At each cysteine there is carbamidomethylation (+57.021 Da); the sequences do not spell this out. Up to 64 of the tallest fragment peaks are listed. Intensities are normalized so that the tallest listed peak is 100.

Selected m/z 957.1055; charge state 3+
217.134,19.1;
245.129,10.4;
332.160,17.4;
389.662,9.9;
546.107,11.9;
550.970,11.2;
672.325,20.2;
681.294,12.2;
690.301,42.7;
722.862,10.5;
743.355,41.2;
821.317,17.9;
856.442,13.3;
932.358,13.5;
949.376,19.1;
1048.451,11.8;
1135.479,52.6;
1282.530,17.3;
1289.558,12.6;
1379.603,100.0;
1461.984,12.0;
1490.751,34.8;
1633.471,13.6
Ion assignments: 217.134 int PF-CO; 245.129 int PF; 332.160 int PFS; 681.294 y12-H2O++; 690.301 y12++; 821.317 y7+; 932.358 y8-NH3+; 949.376 y8+; 1048.451 y9+; 1135.479 y10+; 1282.530 y11+; 1289.558 b11-NH3+; 1379.603 y12+
Rank 1: QMDFILKEDGELAPFSVQEEDEGDK 90%
Modifications: none
Chemical formula: C124H189N29O47S
Intensity explained: 66%
Backbone bonds with an ion: 6 of 24
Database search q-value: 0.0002
Protein's organism: Bacillus subtilis
Residues whose order the peaks leave open: Q1-A13, E19-K25

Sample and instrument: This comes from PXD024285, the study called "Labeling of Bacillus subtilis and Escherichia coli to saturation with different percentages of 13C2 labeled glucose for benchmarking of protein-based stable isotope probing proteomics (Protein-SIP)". The study covers Escherichia coli and Bacillus subtilis subsp. subtilis 6051-HGW. Sample details: strain: ATCC 6051; material: cells; medium: Bacillus minimal medium with glucose; treatment: glucose-2-13C labeling; dose: 0% 13C2 glucose (natural abundance). Digestion protease: trypsin. The instrument in this experiment was Q Exactive Plus; ions were fragmented by HCD.